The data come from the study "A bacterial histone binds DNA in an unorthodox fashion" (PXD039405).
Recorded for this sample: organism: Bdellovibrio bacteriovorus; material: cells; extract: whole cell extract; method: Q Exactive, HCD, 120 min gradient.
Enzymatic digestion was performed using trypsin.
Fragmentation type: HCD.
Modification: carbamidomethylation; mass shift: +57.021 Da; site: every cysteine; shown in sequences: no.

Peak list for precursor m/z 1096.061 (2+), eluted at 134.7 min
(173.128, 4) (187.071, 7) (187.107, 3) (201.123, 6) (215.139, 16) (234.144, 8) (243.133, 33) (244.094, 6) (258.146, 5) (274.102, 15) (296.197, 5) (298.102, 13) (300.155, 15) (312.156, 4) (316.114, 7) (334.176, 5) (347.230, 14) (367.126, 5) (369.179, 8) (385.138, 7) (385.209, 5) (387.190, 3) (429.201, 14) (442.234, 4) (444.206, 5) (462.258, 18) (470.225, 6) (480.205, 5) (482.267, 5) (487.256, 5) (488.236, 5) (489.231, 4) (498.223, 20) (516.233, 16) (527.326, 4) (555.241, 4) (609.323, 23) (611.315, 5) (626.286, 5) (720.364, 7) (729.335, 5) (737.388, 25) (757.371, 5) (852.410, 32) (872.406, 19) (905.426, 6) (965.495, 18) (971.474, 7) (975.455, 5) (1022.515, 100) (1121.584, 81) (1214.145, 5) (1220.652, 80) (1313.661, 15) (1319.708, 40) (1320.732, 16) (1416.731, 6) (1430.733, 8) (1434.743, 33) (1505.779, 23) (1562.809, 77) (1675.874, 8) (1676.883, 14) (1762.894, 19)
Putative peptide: IEGESLGADVVVGLDQFDLSK
Confidence: leaning
Runners-up: IEGESLGADVVVGLDQFDISK, doubtful
These differ only by I and L, which have the same mass.
Peak identities for the leading candidate:
SL-CO internal: 173.128
EG internal: 187.071
SL internal: 201.123
a2+: 215.139
y2+: 234.144
b2+: 243.133
DQ internal: 244.094
SLG internal: 258.146
GES internal: 274.102
EGE-H2O internal: 298.102
b3+: 300.155
EGE internal: 316.114
y3+: 347.230
ADVV internal: 385.209
GESL internal: 387.190
b4+: 429.201
y4+: 462.258
a5+: 488.236
b5-H2O+: 498.223
b5+: 516.233
y5+: 609.323
y6-NH3+: 720.364
y6+: 737.388
b8+: 757.371
y7+: 852.410
b9+: 872.406
y8+: 965.495
b10+: 971.474
y9+: 1022.515
y10+: 1121.584
y11+: 1220.652
y12+: 1319.708
y13-H2O+: 1416.731
y13+: 1434.743
y14+: 1505.779
y15+: 1562.809
y16+: 1675.874
y16+ isotope: 1676.883
y17+: 1762.894